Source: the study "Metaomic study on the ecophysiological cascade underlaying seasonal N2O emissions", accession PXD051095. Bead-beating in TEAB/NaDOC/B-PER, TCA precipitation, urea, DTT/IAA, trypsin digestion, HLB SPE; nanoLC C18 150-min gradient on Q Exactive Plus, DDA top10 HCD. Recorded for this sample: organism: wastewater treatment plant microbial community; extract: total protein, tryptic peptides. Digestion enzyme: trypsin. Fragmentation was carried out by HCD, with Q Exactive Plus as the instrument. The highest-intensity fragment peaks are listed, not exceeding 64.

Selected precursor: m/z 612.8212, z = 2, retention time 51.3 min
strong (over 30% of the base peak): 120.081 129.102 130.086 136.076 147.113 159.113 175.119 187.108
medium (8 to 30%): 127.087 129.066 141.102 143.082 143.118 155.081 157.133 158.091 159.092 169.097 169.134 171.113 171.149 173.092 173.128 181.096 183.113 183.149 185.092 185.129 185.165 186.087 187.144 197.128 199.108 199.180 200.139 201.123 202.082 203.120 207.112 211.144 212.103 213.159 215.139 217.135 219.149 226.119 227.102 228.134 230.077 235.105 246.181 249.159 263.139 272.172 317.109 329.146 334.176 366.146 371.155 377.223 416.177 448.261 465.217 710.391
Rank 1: VSNDVVYAMVK
Confidence: near certain
Modifications: none
Elemental formula: C54H89N13O17S
Monoisotopic mass: 1223.6220 Da
Precursor mass error: +4.8 ppm
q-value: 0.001
Stretches of unproven order: V1-S2, N3-D4, V6-Y7
Peak identities:
129.102: y1-H2O
130.086: y1-NH3
136.076: imm Y
147.113: y1
159.113: a2
169.097: b2-H2O
187.108: b2
246.181: y2
317.109: SND internal
329.146: NDV internal
334.176: VYA internal
366.146: YAM internal
377.223: y3
416.177: b4
448.261: y4
465.217: VYAM internal
710.391: y6